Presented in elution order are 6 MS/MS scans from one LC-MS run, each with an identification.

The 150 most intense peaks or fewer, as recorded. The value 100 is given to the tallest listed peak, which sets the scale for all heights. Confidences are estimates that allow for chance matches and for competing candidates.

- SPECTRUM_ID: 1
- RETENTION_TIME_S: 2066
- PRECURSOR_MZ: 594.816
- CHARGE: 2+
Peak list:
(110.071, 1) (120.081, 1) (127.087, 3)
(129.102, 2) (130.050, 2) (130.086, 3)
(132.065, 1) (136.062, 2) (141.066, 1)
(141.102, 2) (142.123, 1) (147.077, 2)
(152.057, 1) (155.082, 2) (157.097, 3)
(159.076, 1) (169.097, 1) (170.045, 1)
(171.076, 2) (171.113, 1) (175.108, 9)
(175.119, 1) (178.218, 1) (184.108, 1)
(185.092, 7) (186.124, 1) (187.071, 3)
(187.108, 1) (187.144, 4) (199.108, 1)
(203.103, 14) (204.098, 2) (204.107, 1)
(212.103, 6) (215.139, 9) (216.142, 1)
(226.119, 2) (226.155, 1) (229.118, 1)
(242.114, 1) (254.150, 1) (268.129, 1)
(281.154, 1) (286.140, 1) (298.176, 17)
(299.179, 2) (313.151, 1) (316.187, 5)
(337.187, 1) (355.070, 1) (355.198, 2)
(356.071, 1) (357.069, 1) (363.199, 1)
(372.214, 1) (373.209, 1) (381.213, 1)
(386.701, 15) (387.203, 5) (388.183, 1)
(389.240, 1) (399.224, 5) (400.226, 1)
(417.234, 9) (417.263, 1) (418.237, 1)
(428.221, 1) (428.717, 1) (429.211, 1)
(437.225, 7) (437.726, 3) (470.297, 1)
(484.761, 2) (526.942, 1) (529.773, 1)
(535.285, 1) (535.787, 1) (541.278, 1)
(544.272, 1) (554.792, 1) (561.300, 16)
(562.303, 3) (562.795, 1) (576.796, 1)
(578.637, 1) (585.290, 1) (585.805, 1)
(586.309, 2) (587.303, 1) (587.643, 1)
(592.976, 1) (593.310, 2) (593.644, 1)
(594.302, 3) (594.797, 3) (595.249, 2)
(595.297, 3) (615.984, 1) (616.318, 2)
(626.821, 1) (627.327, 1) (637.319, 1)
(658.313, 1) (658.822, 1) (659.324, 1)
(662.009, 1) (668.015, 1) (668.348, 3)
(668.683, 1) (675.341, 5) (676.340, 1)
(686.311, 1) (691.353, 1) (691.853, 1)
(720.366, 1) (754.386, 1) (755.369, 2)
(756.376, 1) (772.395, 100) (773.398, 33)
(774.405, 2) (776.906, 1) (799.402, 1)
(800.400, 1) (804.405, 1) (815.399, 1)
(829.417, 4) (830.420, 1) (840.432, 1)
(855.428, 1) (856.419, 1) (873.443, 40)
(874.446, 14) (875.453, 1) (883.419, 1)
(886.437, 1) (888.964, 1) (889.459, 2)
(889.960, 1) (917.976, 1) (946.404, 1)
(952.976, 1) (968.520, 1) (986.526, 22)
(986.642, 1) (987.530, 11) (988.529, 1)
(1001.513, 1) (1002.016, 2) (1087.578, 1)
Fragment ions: 171.11 [TP-CO internal], 175.11 [a2], 175.12 [y1], 184.11 [PN-CO internal], 185.09 [b2-H2O], 187.14 [TI-CO internal], 199.11 [TP internal], 203.10 [b2], 204.11 [b2 isotope], 212.10 [PN internal], 215.14 [TI internal], 216.14 [TI internal isotope], 268.13 [PTS-H2O internal], 281.15 [y5++], 286.14 [PTS internal], 298.18 [b3-H2O], 299.18 [b3-H2O isotope], 313.15 [TPN internal], 316.19 [b3], 363.20 [y3], 386.70 [y7++], 387.20 [y7++ isotope], 389.24 [a4], 399.22 [b4-H2O], 400.23 [b4-H2O isotope], 417.23 [b4], 418.24 [b4 isotope], 428.22 [y8-H2O++], 437.23 [y8++], 437.73 [y8++ isotope], 484.76 [y9-H2O++], 535.29 [y10-H2O++], 544.27 [y5-NH3], 561.30 [y5], 562.30 [y5 isotope], 585.81 [parent-H2O++], 586.31 [parent-H2O++ isotope], 658.31 [y6-NH3], 675.34 [y6], 676.34 [y6 isotope], 754.39 [y7-H2O], 755.37 [y7-NH3], 756.38 [y7-NH3 isotope], 772.40 [y7], 773.40 [y7 isotope], 774.41 [y7 2nd isotope], 855.43 [y8-H2O], 856.42 [y8-NH3], 873.44 [y8], 874.45 [y8 isotope], 875.45 [y8 2nd isotope], 968.52 [y9-H2O], 986.53 [y9], 987.53 [y9 isotope], 988.53 [y9 2nd isotope], 1087.58 [y10]
Rank 1: TTITPNPTSTR
Probability correct: 99%
Chemical formula: C49H85N15O19 | Explained intensity: 76% | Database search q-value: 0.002 | Taxon: Homo sapiens

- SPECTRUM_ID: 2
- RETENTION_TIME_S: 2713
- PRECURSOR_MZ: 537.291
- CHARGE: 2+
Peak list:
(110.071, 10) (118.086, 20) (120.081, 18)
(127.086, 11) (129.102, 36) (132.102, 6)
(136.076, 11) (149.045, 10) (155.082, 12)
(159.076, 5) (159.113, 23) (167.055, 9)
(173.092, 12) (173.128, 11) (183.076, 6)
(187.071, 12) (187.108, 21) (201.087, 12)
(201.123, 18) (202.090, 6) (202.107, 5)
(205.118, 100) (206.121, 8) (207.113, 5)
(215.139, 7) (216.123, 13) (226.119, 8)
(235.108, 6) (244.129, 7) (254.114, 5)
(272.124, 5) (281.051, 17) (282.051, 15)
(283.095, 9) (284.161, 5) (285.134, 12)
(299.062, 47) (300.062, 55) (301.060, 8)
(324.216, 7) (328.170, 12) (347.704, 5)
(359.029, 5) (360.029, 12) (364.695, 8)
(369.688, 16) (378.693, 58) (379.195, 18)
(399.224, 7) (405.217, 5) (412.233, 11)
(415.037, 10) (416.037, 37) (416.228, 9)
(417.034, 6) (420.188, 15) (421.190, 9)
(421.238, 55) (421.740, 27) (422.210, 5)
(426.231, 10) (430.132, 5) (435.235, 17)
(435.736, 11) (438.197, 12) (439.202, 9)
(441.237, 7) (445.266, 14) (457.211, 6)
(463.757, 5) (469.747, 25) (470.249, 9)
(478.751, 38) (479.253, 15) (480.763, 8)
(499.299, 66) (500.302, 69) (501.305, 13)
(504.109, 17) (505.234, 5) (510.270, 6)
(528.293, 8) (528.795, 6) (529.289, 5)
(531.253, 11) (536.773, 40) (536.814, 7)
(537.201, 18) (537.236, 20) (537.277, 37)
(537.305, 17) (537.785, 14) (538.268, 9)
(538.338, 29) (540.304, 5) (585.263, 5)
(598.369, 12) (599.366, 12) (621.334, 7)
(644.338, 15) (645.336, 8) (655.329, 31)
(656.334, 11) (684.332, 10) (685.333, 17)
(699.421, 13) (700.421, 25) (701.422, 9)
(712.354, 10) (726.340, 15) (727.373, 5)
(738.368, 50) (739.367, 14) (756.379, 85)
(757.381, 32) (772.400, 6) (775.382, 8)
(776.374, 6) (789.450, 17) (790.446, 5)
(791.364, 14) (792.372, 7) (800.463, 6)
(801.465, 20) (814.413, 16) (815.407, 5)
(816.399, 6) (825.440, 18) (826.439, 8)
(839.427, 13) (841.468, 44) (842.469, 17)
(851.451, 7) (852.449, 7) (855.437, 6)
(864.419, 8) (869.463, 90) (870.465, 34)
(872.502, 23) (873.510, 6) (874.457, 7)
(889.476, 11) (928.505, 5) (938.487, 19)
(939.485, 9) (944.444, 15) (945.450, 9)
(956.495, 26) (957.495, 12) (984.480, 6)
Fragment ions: 110.07 [imm H], 118.09 [y1], 120.08 [imm F], 187.11 [y2-H2O], 205.12 [y2], 206.12 [y2 isotope], 285.13 [b2], 328.17 [b5++], 369.69 [b6-H2O++], 378.69 [b6++], 379.20 [b6++ isotope], 426.23 [b7-H2O++], 435.24 [b7++], 435.74 [b7++ isotope], 441.24 [b3], 463.76 [y8++], 469.75 [b8-H2O++], 470.25 [b8-H2O++ isotope], 478.75 [b8++], 479.25 [b8++ isotope], 540.30 [b4], 655.33 [b5], 656.33 [b5 isotope], 738.37 [b6-H2O], 739.37 [b6-H2O isotope], 756.38 [b6], 757.38 [b6 isotope], 789.45 [y7], 790.45 [y7 isotope], 841.47 [a7], 842.47 [a7 isotope], 851.45 [b7-H2O], 852.45 [b7-H2O isotope], 869.46 [b7], 870.47 [b7 isotope], 928.51 [a8], 938.49 [b8-H2O], 939.49 [b8-H2O isotope], 956.50 [b8], 957.50 [b8 isotope]
Rank 1: FHRVDTISV
Probability correct: 99%
Chemical formula: C48H76N14O14 | Explained intensity: 39% | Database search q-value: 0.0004

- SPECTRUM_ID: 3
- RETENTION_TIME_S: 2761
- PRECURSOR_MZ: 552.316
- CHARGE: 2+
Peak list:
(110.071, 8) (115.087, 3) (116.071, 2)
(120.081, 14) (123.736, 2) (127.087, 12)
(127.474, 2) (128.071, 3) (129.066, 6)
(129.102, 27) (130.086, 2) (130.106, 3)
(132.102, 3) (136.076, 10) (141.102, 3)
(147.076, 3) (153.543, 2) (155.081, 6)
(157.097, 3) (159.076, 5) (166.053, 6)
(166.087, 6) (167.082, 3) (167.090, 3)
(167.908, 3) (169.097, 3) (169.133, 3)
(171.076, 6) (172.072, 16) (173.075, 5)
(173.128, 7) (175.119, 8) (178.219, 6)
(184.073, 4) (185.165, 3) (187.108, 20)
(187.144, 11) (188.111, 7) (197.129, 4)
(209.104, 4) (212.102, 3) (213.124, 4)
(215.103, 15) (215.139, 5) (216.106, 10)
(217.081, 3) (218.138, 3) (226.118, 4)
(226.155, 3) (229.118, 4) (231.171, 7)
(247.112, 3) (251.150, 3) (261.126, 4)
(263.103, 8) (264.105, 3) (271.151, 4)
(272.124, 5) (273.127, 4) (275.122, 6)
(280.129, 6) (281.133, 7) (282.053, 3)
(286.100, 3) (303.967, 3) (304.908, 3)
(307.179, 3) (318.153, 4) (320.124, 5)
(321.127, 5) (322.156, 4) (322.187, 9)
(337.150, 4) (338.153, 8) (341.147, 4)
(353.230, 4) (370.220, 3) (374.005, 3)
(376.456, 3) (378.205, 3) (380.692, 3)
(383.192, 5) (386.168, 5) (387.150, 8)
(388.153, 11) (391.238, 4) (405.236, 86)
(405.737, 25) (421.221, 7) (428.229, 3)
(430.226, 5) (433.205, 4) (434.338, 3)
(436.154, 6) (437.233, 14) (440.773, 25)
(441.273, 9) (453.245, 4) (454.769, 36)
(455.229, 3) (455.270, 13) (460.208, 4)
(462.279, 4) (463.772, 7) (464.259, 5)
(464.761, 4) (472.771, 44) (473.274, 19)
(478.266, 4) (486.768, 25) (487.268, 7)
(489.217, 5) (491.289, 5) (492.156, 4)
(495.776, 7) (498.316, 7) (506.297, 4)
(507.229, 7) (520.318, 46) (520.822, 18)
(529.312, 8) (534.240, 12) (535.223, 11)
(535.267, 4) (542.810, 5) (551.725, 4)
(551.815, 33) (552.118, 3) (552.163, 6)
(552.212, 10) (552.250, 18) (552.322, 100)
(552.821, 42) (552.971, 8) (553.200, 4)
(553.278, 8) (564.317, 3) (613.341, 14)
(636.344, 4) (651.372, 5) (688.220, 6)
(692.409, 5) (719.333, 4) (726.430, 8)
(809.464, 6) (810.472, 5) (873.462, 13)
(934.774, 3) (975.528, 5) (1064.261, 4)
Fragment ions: 132.10 [y1], 231.17 [y2], 271.15 [b2], 370.22 [b3], 378.21 [y3], 428.23 [b7-H2O++], 437.23 [b7++], 486.77 [b8++], 487.27 [b8++ isotope], 491.29 [y4], 498.32 [b4], 520.32 [parent-CH4SO++], 520.82 [parent-CH4SO++ isotope], 613.34 [b5], 726.43 [b6], 809.46 [b7-CH4SO], 810.47 [b7-CH4SO isotope], 873.46 [b7]
Rank 1: NRVKDLM[+15.9949]VI
Probability correct: 90%
Chemical formula: C47H86N14O14S | Explained intensity: 15% | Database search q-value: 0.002 | Taxon: Homo sapiens

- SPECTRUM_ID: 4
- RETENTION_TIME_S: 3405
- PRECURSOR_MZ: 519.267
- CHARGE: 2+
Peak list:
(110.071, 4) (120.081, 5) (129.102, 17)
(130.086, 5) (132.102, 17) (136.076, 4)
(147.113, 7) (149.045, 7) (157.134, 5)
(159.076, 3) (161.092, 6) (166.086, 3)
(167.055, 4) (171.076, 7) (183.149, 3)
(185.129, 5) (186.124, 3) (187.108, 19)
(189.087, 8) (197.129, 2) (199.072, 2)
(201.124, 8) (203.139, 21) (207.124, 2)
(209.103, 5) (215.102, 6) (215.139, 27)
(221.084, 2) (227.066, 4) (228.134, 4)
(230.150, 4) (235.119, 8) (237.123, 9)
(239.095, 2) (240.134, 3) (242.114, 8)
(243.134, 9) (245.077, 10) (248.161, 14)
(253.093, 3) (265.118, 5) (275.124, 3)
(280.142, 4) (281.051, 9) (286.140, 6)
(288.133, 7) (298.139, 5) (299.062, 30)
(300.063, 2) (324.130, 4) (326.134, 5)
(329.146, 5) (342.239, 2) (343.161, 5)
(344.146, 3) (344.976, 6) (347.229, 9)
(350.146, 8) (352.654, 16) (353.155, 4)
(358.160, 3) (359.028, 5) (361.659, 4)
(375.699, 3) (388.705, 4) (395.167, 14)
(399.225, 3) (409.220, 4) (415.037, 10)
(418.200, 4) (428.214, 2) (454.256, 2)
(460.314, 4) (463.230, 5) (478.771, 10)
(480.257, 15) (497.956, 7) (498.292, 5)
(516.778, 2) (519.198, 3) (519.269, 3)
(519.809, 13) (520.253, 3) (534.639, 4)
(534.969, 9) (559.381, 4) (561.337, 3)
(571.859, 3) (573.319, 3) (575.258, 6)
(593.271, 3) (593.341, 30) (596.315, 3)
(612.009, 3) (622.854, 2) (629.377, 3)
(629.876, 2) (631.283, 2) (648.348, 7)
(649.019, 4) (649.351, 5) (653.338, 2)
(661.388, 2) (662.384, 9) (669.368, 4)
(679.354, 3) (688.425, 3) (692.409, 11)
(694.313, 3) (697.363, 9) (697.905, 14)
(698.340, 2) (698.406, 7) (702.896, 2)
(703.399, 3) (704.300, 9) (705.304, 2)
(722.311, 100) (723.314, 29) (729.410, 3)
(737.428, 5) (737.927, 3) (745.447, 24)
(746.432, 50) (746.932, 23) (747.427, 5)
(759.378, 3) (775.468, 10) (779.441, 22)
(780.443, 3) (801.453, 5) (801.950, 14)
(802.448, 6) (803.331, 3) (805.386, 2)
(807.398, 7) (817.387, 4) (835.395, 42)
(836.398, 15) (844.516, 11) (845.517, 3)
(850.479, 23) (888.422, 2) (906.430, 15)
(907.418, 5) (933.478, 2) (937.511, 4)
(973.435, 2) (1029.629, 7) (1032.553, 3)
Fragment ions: 110.07 [imm H], 132.10 [y1], 185.13 [y2-H2O], 203.14 [y2], 209.10 [b2], 280.14 [b3], 288.13 [b6-H2O++], 324.13 [HAD internal], 352.65 [b7-H2O++], 353.16 [b7-H2O++ isotope], 361.66 [b7++], 395.17 [b4], 418.20 [b8++], 519.27 [parent++], 575.26 [b6-H2O], 593.27 [b6], 694.31 [a7], 704.30 [b7-H2O], 705.30 [b7-H2O isotope], 722.31 [b7], 723.31 [b7 isotope], 807.40 [a8], 817.39 [b8-H2O], 835.40 [b8], 836.40 [b8 isotope], 888.42 [b9-H2O], 906.43 [b9]
Rank 1: AHADPTELAL
Probability correct: 99%
Chemical formula: C45H72N12O16 | Explained intensity: 29% | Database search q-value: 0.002 | Taxon: Homo sapiens

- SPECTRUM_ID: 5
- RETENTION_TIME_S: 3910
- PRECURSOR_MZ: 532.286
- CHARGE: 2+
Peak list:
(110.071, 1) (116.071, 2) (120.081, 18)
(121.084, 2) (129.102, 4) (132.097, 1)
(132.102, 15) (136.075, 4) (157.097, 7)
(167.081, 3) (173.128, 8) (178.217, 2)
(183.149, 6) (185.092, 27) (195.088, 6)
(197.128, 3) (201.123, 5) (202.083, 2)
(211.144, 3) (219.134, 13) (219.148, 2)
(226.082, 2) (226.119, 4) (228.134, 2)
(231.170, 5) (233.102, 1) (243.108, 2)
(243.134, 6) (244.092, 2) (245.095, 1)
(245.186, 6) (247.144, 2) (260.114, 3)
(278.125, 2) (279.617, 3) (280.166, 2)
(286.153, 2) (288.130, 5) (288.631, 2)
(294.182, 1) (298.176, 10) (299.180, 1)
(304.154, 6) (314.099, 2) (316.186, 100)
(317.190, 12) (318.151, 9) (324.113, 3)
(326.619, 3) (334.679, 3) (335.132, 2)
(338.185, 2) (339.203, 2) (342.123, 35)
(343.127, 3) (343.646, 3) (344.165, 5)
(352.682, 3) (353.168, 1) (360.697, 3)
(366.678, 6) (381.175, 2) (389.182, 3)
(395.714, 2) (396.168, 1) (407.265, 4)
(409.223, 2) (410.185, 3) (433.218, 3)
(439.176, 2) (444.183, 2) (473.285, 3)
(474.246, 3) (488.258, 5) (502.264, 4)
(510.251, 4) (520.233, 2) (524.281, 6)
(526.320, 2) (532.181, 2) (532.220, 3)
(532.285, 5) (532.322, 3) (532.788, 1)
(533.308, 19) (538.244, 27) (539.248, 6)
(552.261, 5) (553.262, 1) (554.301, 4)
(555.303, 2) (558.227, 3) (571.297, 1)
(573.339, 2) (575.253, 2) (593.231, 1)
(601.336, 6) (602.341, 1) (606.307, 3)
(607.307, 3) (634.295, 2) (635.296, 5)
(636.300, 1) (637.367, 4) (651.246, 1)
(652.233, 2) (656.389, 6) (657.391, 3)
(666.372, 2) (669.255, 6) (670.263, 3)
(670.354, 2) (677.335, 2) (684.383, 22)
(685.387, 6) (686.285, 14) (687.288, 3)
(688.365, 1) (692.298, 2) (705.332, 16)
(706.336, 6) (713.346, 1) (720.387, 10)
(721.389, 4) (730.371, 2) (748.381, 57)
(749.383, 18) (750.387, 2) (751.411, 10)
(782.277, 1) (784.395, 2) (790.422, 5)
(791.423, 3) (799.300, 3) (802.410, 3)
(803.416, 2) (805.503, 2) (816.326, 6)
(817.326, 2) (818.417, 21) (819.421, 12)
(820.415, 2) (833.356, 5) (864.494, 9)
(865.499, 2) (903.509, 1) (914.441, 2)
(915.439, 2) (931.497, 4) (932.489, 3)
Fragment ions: 110.07 [imm H], 132.10 [y1], 157.10 [PS-CO internal], 167.08 [PS-H2O internal], 183.15 [PI-CO internal], 185.09 [PS internal], 195.09 [b2], 197.13 [PV internal], 201.12 [y2-H2O], 211.14 [PI internal], 219.13 [y2], 245.10 [M[+15.9949]P internal], 278.13 [b3-CH4SO], 294.18 [PVP internal], 298.18 [y3-H2O], 299.18 [y3-H2O isotope], 316.19 [y3], 317.19 [y3 isotope], 318.15 [b6++], 324.11 [b3-H2O], 342.12 [b3], 343.13 [b3 isotope], 344.17 [M[+15.9949]PV internal], 407.27 [PVPI internal], 439.18 [b4], 474.25 [b5-CH4SO], 510.25 [a5], 520.23 [b5-H2O], 526.32 [y5], 532.29 [parent++], 532.79 [parent++ isotope], 538.24 [b5], 539.25 [b5 isotope], 571.30 [b6-CH4SO], 635.30 [b6], 636.30 [b6 isotope], 684.38 [b7-CH4SO], 685.39 [b7-CH4SO isotope], 720.39 [a7], 721.39 [a7 isotope], 730.37 [b7-H2O], 748.38 [b7], 749.38 [b7 isotope], 750.39 [b7 2nd isotope]
Rank 1: GHM[+15.9949]PVPIPSL
Probability correct: 99%
Chemical formula: C48H78N12O13S | Explained intensity: 53% | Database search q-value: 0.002 | Taxon: Homo sapiens

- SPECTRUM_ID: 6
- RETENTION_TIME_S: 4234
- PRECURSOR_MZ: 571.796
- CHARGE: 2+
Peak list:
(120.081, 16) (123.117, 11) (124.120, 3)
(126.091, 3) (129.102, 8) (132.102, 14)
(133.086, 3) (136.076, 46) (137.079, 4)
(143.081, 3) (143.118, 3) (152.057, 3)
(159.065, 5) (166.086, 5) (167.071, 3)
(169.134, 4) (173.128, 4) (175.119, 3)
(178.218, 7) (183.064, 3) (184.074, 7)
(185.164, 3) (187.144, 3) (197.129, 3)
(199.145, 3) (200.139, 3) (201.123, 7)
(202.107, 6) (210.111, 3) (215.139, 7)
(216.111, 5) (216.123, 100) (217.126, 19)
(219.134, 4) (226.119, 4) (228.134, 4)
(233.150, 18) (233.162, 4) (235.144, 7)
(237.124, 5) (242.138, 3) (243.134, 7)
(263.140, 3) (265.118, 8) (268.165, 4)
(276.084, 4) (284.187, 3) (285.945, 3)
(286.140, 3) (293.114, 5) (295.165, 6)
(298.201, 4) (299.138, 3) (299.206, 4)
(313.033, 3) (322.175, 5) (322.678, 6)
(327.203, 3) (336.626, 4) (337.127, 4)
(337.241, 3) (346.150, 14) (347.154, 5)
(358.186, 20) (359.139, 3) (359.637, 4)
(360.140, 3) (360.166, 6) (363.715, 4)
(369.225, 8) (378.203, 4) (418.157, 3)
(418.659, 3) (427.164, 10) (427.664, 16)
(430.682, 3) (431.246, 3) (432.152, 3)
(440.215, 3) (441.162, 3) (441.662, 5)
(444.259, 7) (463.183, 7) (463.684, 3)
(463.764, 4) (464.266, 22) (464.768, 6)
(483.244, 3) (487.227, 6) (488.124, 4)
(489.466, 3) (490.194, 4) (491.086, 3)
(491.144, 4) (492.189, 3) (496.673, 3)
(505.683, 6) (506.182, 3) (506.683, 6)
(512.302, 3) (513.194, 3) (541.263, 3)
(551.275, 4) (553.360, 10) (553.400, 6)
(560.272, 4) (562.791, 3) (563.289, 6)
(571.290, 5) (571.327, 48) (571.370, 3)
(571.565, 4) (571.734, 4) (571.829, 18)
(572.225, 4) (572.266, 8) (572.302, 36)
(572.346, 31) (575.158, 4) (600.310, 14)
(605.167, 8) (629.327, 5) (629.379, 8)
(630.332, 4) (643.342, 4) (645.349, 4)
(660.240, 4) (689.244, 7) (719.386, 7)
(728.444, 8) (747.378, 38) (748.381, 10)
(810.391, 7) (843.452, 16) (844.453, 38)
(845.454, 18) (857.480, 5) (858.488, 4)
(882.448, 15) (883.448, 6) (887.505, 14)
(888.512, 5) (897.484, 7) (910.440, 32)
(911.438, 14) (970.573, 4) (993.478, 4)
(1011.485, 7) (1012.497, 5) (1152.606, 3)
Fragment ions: 120.08 [imm F], 132.10 [y1], 136.08 [imm Y], 137.08 [imm Y isotope], 215.14 [y2-H2O], 233.15 [y2], 358.19 [b3], 378.20 [y3-H2O], 487.23 [b4], 562.79 [parent-H2O++], 600.31 [b5], 719.39 [a6], 747.38 [b6], 748.38 [b6 isotope], 882.45 [a7], 883.45 [a7 isotope], 910.44 [b7], 911.44 [b7 isotope], 993.48 [b8-H2O], 1011.49 [b8], 1012.50 [b8 isotope]
Rank 1: NRSELFYTL
Probability correct: 99%
Chemical formula: C52H79N13O16 | Explained intensity: 24% | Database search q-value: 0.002 | Taxon: Homo sapiens

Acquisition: The sample originates from Homo sapiens. Conditions of this sample: extract: HLA-I bound peptides (immunoprecipitation). Was there a digestion step? No, the peptides were measured without protease treatment. Setup: Orbitrap Fusion Lumos, HCD.